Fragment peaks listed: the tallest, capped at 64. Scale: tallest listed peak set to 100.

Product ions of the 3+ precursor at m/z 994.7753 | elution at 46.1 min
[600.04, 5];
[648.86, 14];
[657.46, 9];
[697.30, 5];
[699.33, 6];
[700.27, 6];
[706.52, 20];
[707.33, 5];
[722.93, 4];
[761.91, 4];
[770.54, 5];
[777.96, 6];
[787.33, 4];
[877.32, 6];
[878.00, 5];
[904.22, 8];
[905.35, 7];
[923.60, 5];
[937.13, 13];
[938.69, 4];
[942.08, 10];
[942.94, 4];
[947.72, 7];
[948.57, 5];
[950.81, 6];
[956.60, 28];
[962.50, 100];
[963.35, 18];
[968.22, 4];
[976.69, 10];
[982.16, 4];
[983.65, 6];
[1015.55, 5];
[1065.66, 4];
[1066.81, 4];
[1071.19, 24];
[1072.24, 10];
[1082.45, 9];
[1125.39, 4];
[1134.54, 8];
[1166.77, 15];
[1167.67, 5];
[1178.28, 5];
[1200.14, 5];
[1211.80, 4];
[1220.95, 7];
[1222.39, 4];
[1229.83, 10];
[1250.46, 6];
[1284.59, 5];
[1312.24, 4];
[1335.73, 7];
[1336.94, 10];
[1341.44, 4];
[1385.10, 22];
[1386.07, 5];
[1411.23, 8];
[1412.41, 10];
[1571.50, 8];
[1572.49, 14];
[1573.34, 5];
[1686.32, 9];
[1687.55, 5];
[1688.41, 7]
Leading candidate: LGNLSGSSPTVSETLQDPQS(ph)PRGS(ph)PDPV
Posterior probability: 99%
Mods: phosphorylation on S20 and phosphorylation on S24; Molecular formula: C118H194N34O52P2; Calculated mass: 2981.3057 Da; Intensity explained: 51%; Cleavages seen: 8 of 27; Species: Mus musculus; Residues the ladder does not order: L1-G6, S7-S12, T14-Q16, P18-Q19, P21-R22, G23-V28
What each peak is: 648.86 y11^2+ | 657.46 y12-H3PO4^2+ or b14-NH3^2+ | 706.52 y12^2+ | 877.32 y15^2+ | 904.22 y8 | 942.08 y16^2+ | 956.60 b19^2+ | 962.50 precursor-H3PO4^3+ | 976.69 y17-NH3^2+ or y17-H2O^2+ | 1071.19 y9 | 1072.24 y9 13C | 1082.45 b12-H2O | 1166.77 b22^2+ | 1220.95 y22^2+ | 1229.83 b24-H3PO4^2+ | 1335.73 b26-H3PO4^2+ | 1411.23 y12 | 1571.50 b16

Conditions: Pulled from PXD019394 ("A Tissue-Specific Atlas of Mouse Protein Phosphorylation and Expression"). The specimen is from Mus musculus. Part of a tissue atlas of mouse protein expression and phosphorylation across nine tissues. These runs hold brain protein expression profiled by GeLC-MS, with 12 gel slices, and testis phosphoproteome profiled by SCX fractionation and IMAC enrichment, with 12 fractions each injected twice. Experimental condition: run type: fraction series; material: testis; extract: phosphopeptides, SCX-IMAC enrichment; fraction: 1. Cleaved with trypsin. Precursors were fragmented using CID; instrument: LTQ Orbitrap. Low-resolution MS/MS; allow 0.5 m/z on fragment masses.